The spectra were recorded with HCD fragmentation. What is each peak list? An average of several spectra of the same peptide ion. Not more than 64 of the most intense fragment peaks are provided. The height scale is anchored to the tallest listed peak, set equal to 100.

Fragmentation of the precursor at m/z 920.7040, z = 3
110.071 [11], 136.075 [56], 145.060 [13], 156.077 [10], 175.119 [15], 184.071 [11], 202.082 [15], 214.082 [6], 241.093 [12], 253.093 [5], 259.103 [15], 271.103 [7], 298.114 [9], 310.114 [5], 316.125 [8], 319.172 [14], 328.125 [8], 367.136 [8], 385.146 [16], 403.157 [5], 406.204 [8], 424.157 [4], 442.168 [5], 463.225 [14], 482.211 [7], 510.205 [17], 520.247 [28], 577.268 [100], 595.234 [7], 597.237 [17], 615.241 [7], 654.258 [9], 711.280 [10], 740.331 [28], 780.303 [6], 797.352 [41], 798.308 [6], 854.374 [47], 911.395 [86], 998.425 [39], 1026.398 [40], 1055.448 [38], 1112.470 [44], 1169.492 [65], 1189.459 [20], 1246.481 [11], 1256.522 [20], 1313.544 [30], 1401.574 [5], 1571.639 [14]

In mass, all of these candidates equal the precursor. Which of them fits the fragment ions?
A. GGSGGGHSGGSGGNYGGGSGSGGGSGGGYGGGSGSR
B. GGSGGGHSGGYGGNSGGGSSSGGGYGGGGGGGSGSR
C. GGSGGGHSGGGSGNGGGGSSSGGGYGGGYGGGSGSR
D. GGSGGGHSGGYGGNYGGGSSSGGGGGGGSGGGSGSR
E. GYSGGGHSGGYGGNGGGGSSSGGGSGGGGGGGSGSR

A
Matches (b and y ions) = 29 for A, 18 for B, 18 for C, 13 for D and 6 for E.

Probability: 99%
Peak identities:
577.268 y7
911.395 y11
1169.492 y15
136.075 imm. Y
854.374 y10
1112.470 y14
797.352 y9
1026.398 b14
998.425 y12
1055.448 y13
1313.544 y17
740.331 y8
520.247 y6
1189.459 b15
1256.522 y16
510.205 b7
597.237 b8
259.103 b4
175.119 y1
202.082 b3
463.225 y5
1571.639 y21
319.172 y3
145.060 int GS
241.093 b4-H2O
110.071 imm. H
1246.481 b16
184.071 b3-H2O
711.280 b10
654.258 b9
298.114 b5-H2O
406.204 y4
316.125 b5
595.234 b15²⁺
482.211 a7
798.308 b11
780.303 b11-H2O